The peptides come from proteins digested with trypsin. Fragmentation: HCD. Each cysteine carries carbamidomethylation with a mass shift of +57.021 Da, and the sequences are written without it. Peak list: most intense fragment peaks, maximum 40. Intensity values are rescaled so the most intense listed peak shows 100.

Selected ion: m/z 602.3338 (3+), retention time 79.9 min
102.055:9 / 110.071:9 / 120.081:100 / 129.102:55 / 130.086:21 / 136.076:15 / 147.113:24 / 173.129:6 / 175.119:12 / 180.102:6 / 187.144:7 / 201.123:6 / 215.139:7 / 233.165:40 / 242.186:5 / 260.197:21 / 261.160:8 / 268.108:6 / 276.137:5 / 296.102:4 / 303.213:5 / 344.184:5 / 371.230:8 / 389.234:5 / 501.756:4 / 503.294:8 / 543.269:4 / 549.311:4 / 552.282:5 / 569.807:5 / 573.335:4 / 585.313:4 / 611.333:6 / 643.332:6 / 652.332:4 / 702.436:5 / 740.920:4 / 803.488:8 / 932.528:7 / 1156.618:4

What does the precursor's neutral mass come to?
By the relation M = (m/z − 1.00728) × 3, M is 1803.980 Da.

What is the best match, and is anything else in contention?
FLM(ox)KLSHETVTIELK 0.99

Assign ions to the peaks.
- y1, 147.113
- y2, 260.197
- y3, 389.234
- y6, 702.436
- y7, 803.488
- y8, 932.528
- y10, 1156.618
- b2, 261.160
- b8^2, 501.756
- b9^2, 552.282
- b11^2, 652.332
- y1-18, 129.102
- y1-17, 130.086
- y2-18, 242.186
- y3-18, 371.230
- y10-18^2, 569.807
- b9-18^2, 543.269
- b11-18^2, 643.332
- a2, 233.165
- int LS-28, 173.129
- int TI-28, 187.144
- int LS, 201.123
- int TI, 215.139
- int M(ox)K, 276.137
- int TIE, 344.184
- imm E, 102.055
- imm H, 110.071
- imm F, 120.081